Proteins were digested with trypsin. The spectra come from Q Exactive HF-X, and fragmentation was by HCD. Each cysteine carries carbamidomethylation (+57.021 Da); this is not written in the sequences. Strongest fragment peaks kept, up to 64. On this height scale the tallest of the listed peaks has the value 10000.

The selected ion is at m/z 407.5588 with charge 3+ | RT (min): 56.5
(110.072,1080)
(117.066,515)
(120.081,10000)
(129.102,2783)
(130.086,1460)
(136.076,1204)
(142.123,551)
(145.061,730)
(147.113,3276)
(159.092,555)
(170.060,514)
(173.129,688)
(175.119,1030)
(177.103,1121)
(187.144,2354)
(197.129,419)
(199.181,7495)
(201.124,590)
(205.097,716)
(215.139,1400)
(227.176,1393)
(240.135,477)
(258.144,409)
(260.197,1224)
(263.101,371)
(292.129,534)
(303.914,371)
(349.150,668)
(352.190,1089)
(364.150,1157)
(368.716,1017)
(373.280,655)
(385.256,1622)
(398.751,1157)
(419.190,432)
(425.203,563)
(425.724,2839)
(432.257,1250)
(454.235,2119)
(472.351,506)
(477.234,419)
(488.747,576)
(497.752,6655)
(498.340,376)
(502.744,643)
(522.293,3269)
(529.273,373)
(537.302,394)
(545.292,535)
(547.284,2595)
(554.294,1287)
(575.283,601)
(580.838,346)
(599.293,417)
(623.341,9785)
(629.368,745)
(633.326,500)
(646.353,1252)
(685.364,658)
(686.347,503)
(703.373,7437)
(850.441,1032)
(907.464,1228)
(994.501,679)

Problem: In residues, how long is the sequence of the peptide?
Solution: Number of residues: 11.

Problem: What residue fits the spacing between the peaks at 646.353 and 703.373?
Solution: The gap comes to 57.020. The residue that fits is glycine (G), residue mass 57.021.

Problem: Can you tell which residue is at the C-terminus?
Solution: Lysine [K].

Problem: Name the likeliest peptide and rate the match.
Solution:
- LLSGFGVDREK | high

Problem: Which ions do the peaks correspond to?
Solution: {"120.081": "immonium F", "199.181": "a2", "703.373": "y6", "497.752": "y9(2+)", "147.113": "y1", "425.724": "y7(2+)", "129.102": "y1-H2O", "547.284": "y4", "454.235": "y8(2+)", "130.086": "y1-NH3", "227.176": "b2", "554.294": "y10(2+)", "646.353": "y5", "432.257": "y3", "907.464": "y8", "177.103": "internal GF-CO", "352.190": "y6(2+)", "850.441": "y7", "145.061": "internal SG", "205.097": "internal GF", "173.129": "internal LS-CO", "994.501": "y9", "349.150": "internal SGFG", "685.364": "y6-H2O", "201.124": "internal LS", "488.747": "y9-H2O(2+)", "545.292": "y10-H2O(2+)", "292.129": "internal SGF", "117.066": "internal SG-CO", "686.347": "y6-NH3", "419.190": "internal FGVD", "258.144": "y2-H2O", "529.273": "y4-H2O"}

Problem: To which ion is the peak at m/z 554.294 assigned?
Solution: m/z: 554.294 | Ion: y10(2+) | Description: the last 10 residues (LSGFGVDREK), charge 2+